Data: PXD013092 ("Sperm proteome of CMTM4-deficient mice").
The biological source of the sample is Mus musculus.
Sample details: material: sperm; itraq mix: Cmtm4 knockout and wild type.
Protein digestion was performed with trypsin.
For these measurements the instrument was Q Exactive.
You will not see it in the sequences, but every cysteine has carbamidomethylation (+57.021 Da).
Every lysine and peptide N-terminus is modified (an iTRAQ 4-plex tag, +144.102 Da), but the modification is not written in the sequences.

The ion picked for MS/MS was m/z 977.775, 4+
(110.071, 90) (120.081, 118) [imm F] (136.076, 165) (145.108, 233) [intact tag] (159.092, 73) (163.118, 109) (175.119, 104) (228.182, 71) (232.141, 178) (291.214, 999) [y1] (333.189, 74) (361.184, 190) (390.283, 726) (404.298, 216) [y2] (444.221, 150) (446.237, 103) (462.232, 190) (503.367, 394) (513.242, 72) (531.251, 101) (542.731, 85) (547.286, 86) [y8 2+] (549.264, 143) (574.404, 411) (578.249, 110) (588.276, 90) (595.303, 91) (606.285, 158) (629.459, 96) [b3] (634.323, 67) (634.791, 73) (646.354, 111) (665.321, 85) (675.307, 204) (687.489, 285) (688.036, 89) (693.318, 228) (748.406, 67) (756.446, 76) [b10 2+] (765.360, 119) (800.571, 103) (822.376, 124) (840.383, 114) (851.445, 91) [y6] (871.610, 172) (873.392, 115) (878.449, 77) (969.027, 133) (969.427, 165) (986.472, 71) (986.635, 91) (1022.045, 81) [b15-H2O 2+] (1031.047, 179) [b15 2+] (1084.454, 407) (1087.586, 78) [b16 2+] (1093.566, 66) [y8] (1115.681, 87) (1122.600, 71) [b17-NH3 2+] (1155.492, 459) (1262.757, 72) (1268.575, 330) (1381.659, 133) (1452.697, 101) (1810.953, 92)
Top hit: IVKPN[Deamidated]GEKPDEFESGISQALLELEMNSDLK (80%)